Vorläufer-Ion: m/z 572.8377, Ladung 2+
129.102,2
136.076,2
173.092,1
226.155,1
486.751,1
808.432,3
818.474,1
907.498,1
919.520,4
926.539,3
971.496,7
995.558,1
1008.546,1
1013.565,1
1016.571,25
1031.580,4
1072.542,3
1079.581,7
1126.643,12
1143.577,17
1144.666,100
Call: KPTSERKVSL
Confidence: confident
Close rivals: nothing close
Mods: none | Molecular formula: C49H89N15O16 | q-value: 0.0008 | Protein match: Kinetochore protein NDC80 homolog (NDC80, O14777) | Position in protein: 47-56 | Organism: Homo sapiens | Precursor neutral mass: 1143.661 Da
Labelled peaks: 1144.666 prec | 1016.571 y9 | 919.520 y8 | 926.539 b8 | 1013.565 b9 | 818.474 y7 | 226.155 b2 | 995.558 b9-H2O

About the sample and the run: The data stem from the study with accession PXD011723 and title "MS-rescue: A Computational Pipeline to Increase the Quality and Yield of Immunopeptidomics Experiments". The biological source of the sample is Homo sapiens. Conditions of this sample: strain: Jurkat; material: cells; health: T-cell acute lymphoblastic leukemia; treatment: lysis with sodium deoxycholate; dose: 0.25% (w/v); extract: HLA class I immunoprecipitation (W6/32); fraction: pooled odd fractions. Measurement was carried out with no protease digestion. Which instrument? Orbitrap Fusion Lumos.